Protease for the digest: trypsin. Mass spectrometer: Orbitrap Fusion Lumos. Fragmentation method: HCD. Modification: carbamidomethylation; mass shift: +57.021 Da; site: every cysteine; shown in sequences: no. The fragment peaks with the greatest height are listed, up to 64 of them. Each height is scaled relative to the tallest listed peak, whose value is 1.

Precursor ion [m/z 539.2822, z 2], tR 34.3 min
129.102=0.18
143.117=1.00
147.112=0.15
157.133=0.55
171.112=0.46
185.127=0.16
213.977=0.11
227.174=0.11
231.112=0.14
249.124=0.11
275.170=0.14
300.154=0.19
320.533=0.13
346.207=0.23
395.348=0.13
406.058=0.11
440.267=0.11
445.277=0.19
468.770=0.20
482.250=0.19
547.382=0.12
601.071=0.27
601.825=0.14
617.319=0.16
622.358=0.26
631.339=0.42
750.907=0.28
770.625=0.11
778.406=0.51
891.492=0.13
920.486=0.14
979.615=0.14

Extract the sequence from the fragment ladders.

Given a precursor m/z of 539.2822 and a charge of 2+, the neutral mass equals 1076.550 Da.

y fragments, read from the C-terminus, starting with one water and one proton (19.018):
y1 147.112: +128.094 = K
y2 275.170: +128.058 = Q
y3 346.207: +71.037 = A
y4 445.277: +99.070 = V
y(n) 631.339: +186.062 = a gap that fits W, or A + D, or E + G (order open)
y(n) 778.406: +147.067 = F
Whole peptide (MH+) minus the last y ion: 299.15 = a gap that fits L/I + W (order open)

b series (read from the N-terminus; start 1.007, a proton):
b2 171.112: +170.105 = a gap that fits A + V, or G + L/I (order open)
b3 300.154: +129.042 = E

So far the sequence reads [170.105 Da]EF[186.062 Da]VAQK, with masses in place of the unread parts.

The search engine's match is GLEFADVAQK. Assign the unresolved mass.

GL accounts for the 170.105 gap (calc. 170.106).
AD accounts for the 186.062 gap (calc. 186.064).
Calculated mass 1076.550 Da; observed 1076.550 Da.

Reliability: 99%
Fragment matches: y1 147.112, y2 275.170, y3 346.207, y4 445.277, y6 631.339, y7 778.406, b2 171.112, b3 300.154, y1-H2O 129.102, a2 143.117